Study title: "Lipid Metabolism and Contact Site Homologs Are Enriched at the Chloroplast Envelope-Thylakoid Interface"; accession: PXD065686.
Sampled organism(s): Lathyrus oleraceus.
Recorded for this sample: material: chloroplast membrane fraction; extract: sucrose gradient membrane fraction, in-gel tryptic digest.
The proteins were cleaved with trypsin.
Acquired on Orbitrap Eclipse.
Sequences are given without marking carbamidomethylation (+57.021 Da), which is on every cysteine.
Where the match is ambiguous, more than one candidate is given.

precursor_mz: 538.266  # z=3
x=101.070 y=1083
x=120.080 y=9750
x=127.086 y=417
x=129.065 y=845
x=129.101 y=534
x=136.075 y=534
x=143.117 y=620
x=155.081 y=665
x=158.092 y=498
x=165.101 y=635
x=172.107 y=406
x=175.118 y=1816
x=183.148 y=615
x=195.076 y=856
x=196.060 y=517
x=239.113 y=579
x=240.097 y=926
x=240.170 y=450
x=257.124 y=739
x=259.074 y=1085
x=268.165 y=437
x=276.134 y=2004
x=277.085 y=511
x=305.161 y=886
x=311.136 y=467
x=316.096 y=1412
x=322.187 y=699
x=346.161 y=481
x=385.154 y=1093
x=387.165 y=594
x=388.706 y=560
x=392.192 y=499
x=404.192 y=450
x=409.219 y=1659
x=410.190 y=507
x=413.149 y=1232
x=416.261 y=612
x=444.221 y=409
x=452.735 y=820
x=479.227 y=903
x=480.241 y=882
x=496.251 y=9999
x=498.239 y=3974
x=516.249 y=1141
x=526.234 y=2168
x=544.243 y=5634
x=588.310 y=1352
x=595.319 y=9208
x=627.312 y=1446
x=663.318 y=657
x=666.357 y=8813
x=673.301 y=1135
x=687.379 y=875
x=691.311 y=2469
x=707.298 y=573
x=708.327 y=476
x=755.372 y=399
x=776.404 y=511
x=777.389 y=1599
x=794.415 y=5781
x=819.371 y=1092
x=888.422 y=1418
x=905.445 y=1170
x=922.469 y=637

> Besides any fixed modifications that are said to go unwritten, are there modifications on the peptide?
Yes, it bears oxidation on M2.

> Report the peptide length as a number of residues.
Peptide length = 14 residues.

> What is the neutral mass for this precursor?
1611.776 Da [(m/z − 1.00728) × 3].

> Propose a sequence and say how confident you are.
EM[+15.9949]GPLFQQAVSSFR
Certainty: 0.99

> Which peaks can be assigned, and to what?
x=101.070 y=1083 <imm Q>
x=120.080 y=9750 <imm F>
x=127.086 y=417 <int(GP-CO)>
x=129.065 y=845 <unknown>
x=129.101 y=534 <unknown>
x=136.075 y=534 <unknown>
x=143.117 y=620 <unknown>
x=155.081 y=665 <int(GP)>
x=158.092 y=498 <y1-NH3>
x=165.101 y=635 <unknown>
x=172.107 y=406 <unknown>
x=175.118 y=1816 <y1>
x=183.148 y=615 <unknown>
x=195.076 y=856 <unknown>
x=196.060 y=517 <unknown>
x=239.113 y=579 <unknown>
x=240.097 y=926 <unknown>
x=240.170 y=450 <unknown>
x=257.124 y=739 <int(QQ)>
x=259.074 y=1085 <b2-H2O>
x=268.165 y=437 <int(GPL)>
x=276.134 y=2004 <int(FQ)>
x=277.085 y=511 <b2>
x=305.161 y=886 <y2-NH3>
x=311.136 y=467 <unknown>
x=316.096 y=1412 <b3-H2O>
x=322.187 y=699 <y2>
x=346.161 y=481 <unknown>
x=385.154 y=1093 <unknown>
x=387.165 y=594 <unknown>
x=388.706 y=560 <y7-H2O 2+>
x=392.192 y=499 <y3-NH3>
x=404.192 y=450 <int(FQQ)>
x=409.219 y=1659 <y3>
x=410.190 y=507 <unknown>
x=413.149 y=1232 <b4-H2O>
x=416.261 y=612 <unknown>
x=444.221 y=409 <unknown>
x=452.735 y=820 <y8-H2O 2+>
x=479.227 y=903 <y4-NH3>
x=480.241 y=882 <unknown>
x=496.251 y=9999 <y4>
x=498.239 y=3974 <unknown>
x=516.249 y=1141 <a5>
x=526.234 y=2168 <b5-H2O>
x=544.243 y=5634 <b5>
x=588.310 y=1352 <unknown>
x=595.319 y=9208 <y5>
x=627.312 y=1446 <b6-CH4SO>
x=663.318 y=657 <a6>
x=666.357 y=8813 <y6>
x=673.301 y=1135 <b6-H2O>
x=687.379 y=875 <unknown>
x=691.311 y=2469 <b6>
x=707.298 y=573 <unknown>
x=708.327 y=476 <unknown>
x=755.372 y=399 <b7-CH4SO>
x=776.404 y=511 <y7-H2O>
x=777.389 y=1599 <y7-NH3>
x=794.415 y=5781 <y7>
x=819.371 y=1092 <b7>
x=888.422 y=1418 <unknown>
x=905.445 y=1170 <y8-NH3>
x=922.469 y=637 <y8>